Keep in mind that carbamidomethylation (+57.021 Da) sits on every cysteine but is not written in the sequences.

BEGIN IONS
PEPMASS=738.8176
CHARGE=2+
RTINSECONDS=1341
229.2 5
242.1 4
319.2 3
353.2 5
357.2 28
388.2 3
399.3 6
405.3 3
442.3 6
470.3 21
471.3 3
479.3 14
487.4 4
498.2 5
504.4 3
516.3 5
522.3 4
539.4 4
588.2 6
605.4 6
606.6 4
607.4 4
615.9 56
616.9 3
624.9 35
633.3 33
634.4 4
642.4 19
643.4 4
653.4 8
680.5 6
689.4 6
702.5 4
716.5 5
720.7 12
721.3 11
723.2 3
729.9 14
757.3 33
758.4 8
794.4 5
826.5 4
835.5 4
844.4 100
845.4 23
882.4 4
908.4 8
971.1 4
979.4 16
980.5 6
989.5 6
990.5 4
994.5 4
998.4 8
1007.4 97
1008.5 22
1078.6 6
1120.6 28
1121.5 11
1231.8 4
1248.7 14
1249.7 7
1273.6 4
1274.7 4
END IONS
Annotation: y3 +DGK at 319.2 | y4 +C at 479.3 | y5 +Y at 642.4 | y6 +D at 757.3 | y7 +S at 844.4 | y8 +Y at 1007.4 | y8^2 at 504.4 | y9 +L at 1120.6 | y10 +Q at 1248.7 | y10^2 at 624.9 | y11^2 +E at 689.4 | b2 +VE at 229.2 | b3 +Q at 357.2 | b4 +L at 470.3 | b5 +Y at 633.3 | b7 +SD at 835.5 | b8 +Y at 998.4 | b10 +CD at 1273.6 | y8-H2O at 989.5 | y10-H2O^2 at 615.9 | b6-H2O at 702.5 | a4 at 442.3 | a5 at 605.4 | precursor-H2O^2 at 729.9 | b4+i at 471.3 | b5+i at 634.4 | y5+i at 643.4 | y6+i at 758.4 | y7+i at 845.4 | y8+i at 1008.5 | y9+i at 1121.5 | y10+i at 1249.7 | b10+i at 1274.7
Candidate sequences:
  VEQLYSDYCDGK, near certain
Mods: only the fixed ones
Precursor error: -2.2 ppm
Matched intensity: 79%
Cleavages seen: 10 of 11
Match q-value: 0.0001
Organism: Trypanosoma brucei
Measured neutral mass: 1475.621 Da
Order not shown by the fragments: G11-K12

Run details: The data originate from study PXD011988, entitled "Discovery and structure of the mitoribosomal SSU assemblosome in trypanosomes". Taxonomy: Trypanosoma brucei brucei TREU927. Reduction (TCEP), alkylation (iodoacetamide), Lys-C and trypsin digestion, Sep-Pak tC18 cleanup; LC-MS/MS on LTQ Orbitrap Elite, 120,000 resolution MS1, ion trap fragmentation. Recorded for this sample: strain: TREU927; material: affinity-purified mitoribosomal small subunit assembly intermediate. For digestion, trypsin was used. Instrument: LTQ Orbitrap Elite. Fragment masses are of low resolution, good to about 0.5 m/z.